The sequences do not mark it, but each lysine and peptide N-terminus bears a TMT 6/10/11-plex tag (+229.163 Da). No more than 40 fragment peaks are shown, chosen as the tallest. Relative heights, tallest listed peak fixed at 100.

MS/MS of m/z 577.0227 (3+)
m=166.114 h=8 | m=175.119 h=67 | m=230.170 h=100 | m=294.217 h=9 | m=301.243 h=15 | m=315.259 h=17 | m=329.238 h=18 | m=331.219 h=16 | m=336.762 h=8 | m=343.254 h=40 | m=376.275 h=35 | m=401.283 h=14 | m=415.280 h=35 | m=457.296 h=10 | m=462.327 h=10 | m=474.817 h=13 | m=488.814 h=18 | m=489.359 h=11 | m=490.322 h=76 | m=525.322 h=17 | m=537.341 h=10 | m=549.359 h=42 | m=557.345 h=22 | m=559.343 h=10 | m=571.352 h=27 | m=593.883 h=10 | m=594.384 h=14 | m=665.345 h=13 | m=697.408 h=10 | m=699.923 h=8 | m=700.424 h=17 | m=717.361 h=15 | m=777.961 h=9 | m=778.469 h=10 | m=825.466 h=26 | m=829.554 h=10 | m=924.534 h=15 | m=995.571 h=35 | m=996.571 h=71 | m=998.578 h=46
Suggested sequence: KIEFPLPDRR (confidence 99%)
Chemical formula: C74[13C]8H135N19[15N]2O19
Bond coverage: 7 of 9
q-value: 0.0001
Peak assignments:
* 166.114 = y2(2+)
* 175.119 = y1
* 230.170 = intact tag
* 294.217 = b1(2+)
* 331.219 = y2
* 415.280 = b3(2+)
* 488.814 = b4(2+)
* 537.341 = b5(2+)
* 571.352 = precursor-NH3(3+)
* 593.883 = b6(2+)
* 594.384 = b6(2+)+i
* 699.923 = b8(2+)
* 829.554 = b3

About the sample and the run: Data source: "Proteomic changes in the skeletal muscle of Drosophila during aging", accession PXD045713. This one is from Drosophila melanogaster. Digestion protease: trypsin. Recorded with HCD fragmentation (instrument: Orbitrap Fusion).